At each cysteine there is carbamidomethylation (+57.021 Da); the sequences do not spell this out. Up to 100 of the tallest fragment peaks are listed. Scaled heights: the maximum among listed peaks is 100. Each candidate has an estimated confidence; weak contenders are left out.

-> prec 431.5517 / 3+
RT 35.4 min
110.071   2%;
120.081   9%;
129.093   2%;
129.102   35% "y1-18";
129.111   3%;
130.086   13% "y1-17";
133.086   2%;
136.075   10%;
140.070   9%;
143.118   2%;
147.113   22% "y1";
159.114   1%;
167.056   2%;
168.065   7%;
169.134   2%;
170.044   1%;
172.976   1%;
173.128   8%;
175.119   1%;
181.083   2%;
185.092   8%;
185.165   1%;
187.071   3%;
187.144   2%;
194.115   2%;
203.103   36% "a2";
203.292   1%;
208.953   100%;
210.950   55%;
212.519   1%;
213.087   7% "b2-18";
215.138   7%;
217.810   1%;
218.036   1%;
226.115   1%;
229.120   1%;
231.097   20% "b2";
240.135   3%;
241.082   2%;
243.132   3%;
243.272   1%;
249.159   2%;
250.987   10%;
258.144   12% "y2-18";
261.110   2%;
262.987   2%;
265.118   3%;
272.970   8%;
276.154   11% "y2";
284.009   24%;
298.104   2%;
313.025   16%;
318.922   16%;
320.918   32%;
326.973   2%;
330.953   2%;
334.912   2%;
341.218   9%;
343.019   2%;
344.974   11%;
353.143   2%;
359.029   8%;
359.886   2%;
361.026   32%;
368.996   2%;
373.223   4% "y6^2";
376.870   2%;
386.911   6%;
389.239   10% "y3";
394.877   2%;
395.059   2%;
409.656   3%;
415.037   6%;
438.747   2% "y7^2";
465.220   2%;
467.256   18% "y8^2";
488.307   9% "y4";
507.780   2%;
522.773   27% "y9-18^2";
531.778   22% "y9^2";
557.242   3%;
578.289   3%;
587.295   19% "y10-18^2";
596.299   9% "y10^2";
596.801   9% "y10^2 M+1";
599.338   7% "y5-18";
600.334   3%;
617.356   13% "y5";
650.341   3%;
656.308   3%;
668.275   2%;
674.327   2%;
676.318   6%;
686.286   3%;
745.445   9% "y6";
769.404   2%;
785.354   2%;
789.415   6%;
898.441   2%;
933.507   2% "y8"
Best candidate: TEEGMKEVLEK
How sure: high, 99%
PTMs: none | Chemical formula: C54H93N13O21S | Monoisotopic mass: 1291.6330 Da | Share of listed intensity explained: 38% | Bonds covered: 10 of 10 | Source protein: Lariat debranching enzyme (DBR1, Q9UK59) | Location: 320-330 | Protein's organism: Homo sapiens

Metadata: Sample origin: Homo sapiens. Fragmentation by HCD.